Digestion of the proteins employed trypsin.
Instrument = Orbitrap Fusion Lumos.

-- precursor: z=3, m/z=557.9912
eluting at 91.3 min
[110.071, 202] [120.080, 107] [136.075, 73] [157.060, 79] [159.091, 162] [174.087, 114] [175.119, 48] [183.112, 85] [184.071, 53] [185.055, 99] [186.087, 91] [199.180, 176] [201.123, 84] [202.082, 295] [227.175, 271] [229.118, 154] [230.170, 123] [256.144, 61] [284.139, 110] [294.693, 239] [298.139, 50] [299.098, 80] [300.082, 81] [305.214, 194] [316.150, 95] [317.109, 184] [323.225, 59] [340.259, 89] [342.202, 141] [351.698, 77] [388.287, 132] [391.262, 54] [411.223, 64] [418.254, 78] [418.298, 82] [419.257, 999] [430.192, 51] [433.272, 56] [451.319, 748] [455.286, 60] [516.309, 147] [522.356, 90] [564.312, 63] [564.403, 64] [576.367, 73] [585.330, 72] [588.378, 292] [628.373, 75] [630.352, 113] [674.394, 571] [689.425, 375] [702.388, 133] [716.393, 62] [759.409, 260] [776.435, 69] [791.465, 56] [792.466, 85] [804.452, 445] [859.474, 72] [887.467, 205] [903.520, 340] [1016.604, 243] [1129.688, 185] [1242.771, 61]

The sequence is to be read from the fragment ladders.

The precursor ion at m/z 557.9912 carries charge 3+, so its neutral mass is 1670.952 Da.

y series from the C-terminal end, starting value H2O + H+ (19.018):
y1 451.319: +432.301 = K(+304.21)
y2 588.378: +137.059 = H
y3 689.425: +101.047 = T
y4 804.452: +115.027 = D
y5 903.520: +99.068 = V
y6 1016.604: +113.084 = L/I
y7 1129.688: +113.084 = L/I
y8 1242.771: +113.083 = L/I
Interval from the last y ion to the full peptide (MH+): 429.19 = residues not identified by this step

b ions, from the N-terminus, starting at a proton (1.007):
b2 202.082: +201.075 = a gap, perhaps N + S
b3 317.109: +115.027 = D
b4 430.192: +113.083 = L/I

So far the sequence reads [201.075 Da]DLLLLVDTHK(+304.21), with masses in place of the unread parts. Each L may be isoleucine.

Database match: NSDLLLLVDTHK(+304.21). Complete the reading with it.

- NS: calculated 201.075, observed 201.075
Total: 1670.953 Da calculated, 1670.952 Da from the precursor.

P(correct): 99%
Fragment assignments:
- 451.319: y1
- 804.452: y4
- 689.425: y3
- 903.520: y5
- 202.082: b2
- 588.378: y2
- 227.175: internal LL
- 1016.604: y6
- 294.693: y2^2
- 110.071: imm H
- 305.214: tag ion
- 1129.688: y7
- 317.109: b3
- 199.180: internal LL-28
- 229.118: internal DL
- 342.202: internal DLL
- 174.087: a2
- 185.055: b2-17
- 316.150: internal SDL
- 340.259: internal LLL
- 201.123: internal DL-28
- 300.082: b3-17
- 299.098: b3-18
- 1242.771: y8
- 455.286: internal DLLL
- 184.071: b2-18
- 430.192: b4
- 298.139: internal SDL-18